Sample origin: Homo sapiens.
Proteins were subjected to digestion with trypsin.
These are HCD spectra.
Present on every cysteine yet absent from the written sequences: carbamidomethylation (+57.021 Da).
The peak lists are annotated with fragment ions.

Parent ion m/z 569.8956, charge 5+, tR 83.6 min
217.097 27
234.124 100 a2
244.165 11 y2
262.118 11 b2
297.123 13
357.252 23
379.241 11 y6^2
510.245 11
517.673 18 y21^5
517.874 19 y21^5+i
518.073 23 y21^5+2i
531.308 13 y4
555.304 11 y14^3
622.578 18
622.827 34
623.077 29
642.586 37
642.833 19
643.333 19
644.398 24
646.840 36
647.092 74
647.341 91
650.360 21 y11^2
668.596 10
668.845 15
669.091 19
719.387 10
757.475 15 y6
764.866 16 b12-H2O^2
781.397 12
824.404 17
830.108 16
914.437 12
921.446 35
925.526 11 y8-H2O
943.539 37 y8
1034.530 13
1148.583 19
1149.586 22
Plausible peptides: {"NFPFERLYDLNHNEIGELIRMPK": 0.90}
Formula: C129H197N35O36S | Theoretical neutral mass: 2844.4381 Da | Precursor error: +1.2 ppm | Backbone bonds with an ion: 7 of 22 | Species: Homo sapiens | Precursor neutral mass: 2844.442 Da | Residues whose order the peaks leave open: N1-F2, P3-D9, L10-H12, N13-I15, G16-E17, R20-M21, P22-K23